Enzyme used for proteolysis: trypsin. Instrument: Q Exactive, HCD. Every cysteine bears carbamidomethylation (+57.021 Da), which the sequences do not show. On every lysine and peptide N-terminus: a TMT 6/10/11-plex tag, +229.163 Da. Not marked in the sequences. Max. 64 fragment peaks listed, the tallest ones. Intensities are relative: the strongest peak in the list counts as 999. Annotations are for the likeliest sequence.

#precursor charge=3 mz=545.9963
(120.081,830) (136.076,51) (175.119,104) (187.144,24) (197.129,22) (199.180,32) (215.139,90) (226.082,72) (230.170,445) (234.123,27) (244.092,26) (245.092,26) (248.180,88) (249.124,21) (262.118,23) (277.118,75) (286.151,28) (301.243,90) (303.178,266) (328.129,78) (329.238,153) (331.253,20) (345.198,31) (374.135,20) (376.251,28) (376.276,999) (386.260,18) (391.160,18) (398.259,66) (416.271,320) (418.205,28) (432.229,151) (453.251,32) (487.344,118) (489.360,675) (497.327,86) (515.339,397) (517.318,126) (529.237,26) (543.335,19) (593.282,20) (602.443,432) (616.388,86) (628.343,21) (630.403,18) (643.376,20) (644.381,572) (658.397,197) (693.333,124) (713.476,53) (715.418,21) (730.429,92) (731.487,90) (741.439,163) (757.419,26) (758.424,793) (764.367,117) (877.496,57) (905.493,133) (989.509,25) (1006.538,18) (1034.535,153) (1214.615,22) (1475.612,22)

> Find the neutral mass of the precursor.
1634.967 Da = 3 × (m/z − 1.00728).

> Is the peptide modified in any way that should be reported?
No.

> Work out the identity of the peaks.
376.28 is y1 +K | 489.36 is y2 +L | 602.44 is y3 +L | 731.49 is y4 +E | 329.24 is b1 +V | 416.27 is b2 +S | 515.34 is b3 +V | 644.38 is b4 +E | 758.42 is b5 +N | 905.49 is b6 +F | 1034.54 is b7 +E | 713.48 is y4-18 | 398.26 is b2-18 | 497.33 is b3-18 | 301.24 is a1 | 487.34 is a3 | 616.39 is a4 | 730.43 is a5 | 877.50 is a6 | 1006.54 is a7 | 226.08 is int. EN-18 | 234.12 is int. NF-28 | 244.09 is int. EN | 249.12 is int. FE-28 | 262.12 is int. NF | 277.12 is int. FE | 391.16 is int. ENF | 120.08 is F immonium | 230.17 is intact tag

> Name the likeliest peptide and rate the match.
VSVENFELLK (prob. 0.99)

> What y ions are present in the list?
y1, y2, y3 and y4.